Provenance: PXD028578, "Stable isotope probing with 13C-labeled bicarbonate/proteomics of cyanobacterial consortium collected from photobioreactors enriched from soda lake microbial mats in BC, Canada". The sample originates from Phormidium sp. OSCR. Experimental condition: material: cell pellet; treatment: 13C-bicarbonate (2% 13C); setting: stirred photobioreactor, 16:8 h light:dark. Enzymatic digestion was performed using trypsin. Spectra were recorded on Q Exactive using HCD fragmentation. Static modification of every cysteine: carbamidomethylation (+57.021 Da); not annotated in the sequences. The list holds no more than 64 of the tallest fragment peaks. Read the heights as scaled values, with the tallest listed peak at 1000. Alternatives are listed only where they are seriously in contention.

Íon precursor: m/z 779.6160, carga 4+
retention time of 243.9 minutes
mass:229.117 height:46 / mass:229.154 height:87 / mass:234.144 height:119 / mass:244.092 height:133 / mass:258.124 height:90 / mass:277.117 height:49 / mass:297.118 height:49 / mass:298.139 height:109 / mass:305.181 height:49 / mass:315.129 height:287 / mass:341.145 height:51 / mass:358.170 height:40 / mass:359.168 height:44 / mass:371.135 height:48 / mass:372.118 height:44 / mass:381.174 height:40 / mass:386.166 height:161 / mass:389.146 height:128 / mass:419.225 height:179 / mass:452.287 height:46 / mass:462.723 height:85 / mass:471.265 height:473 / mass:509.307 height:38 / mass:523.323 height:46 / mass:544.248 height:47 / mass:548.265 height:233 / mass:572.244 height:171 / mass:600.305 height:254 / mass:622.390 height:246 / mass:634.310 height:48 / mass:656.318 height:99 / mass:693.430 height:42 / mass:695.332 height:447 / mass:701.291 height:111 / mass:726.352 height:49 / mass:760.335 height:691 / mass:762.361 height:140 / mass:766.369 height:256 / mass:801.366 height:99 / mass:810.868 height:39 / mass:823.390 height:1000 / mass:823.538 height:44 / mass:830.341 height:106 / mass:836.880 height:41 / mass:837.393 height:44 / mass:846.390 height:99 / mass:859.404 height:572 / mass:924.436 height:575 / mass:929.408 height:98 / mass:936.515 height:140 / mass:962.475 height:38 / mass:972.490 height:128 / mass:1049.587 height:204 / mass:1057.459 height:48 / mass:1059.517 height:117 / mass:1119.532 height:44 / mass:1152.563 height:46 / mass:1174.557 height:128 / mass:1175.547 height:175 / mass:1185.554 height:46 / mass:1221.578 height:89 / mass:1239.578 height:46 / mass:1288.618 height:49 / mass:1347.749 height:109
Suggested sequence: AGTDAWEEVQKGFEAAWSDLTGAFENASK
Probability correct: 0.90
Alternatives: none close
Modifications: none; Formula: C138H199N35O48; Theoretical neutral mass: 3114.4207 Da; Precursor mass error: +4.6 ppm; Bond coverage: 9 of 28; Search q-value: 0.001; Precursor neutral mass: 3114.435 Da; Stretches of unproven order: A1-W17, S18-L20, S28-K29
Assigned peaks: y8 823.39 | y9 924.44 | y6 695.33 | internal ENA 315.13 | y7 766.37 | y5 548.27 | y4 419.23 | internal WSD 389.15 | y2 234.14 | b15-H2O^2+ 801.37 | y12-H2O 1221.58 | y9^2+ 462.72 | internal ENA-H2O 297.12 | y3 305.18 | internal WSD-H2O 371.14 | y12 1239.58 | y21-H2O^2+ 1119.53 | b16-H2O^2+ 836.88